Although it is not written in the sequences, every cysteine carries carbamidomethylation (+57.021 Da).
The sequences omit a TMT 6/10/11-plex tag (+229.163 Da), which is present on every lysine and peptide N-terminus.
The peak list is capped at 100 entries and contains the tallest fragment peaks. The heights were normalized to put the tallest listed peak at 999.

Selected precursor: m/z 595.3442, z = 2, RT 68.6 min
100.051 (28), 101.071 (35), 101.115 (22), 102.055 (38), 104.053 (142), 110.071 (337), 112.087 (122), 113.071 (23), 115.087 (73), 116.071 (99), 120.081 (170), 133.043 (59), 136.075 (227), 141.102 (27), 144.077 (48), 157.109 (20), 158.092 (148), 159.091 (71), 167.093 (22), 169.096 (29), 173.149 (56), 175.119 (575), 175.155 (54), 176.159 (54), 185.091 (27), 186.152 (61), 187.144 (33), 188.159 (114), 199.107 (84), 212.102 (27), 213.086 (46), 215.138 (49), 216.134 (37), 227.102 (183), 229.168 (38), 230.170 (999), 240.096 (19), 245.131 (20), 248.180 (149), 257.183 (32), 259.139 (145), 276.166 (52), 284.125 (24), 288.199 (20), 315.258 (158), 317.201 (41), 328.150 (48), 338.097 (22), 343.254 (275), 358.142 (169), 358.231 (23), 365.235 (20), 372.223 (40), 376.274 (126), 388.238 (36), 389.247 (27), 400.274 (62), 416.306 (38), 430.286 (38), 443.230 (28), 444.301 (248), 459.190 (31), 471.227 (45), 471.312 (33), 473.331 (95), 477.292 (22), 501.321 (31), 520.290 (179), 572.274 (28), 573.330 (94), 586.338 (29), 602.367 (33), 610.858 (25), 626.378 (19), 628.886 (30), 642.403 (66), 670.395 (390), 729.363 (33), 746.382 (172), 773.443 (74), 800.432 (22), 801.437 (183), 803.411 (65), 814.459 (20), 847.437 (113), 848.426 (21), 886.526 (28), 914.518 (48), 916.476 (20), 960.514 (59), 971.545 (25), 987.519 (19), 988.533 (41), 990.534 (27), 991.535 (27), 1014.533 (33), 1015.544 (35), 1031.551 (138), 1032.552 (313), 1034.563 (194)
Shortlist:
- LTPEMLTR, 99%
Modified residues: only the fixed ones
Elemental formula: C49[13C]4H93N12[15N]O15S
Precursor error: -0.1 ppm
Intensity explained: 52%
Bonds covered: 6 of 7
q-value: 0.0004
Precursor neutral mass: 1188.674 Da
Order taken from the database: P3-E4
Peak assignments: imm E = 102.06, imm M = 104.05, imm R-17 = 112.09, y1-18 = 157.11, y1-17 = 158.09, y1 = 175.12, intact tag = 230.17, y2-17 = 259.14, y2 = 276.17, a1 = 315.26, int(TPE) = 328.15, b1 = 343.25, int(PEM) = 358.14, y3-17 = 372.22, y3 = 389.25, a2 = 416.31, b2 = 444.30, int(TPEM) = 459.19, int(PEML) = 471.23, y4 = 520.29, int(PEMLT) = 572.27, precursor-18^2 = 586.34, a4 = 642.40, b4 = 670.40, y6-17 = 729.36, y6 = 746.38, a5 = 773.44, b5 = 801.44, y7 = 847.44, a6 = 886.53, b6 = 914.52

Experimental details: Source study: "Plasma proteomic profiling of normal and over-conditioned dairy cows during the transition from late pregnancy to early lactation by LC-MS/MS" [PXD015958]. Organism: Bos taurus. The protease used was trypsin. Instrument used: Q Exactive Plus.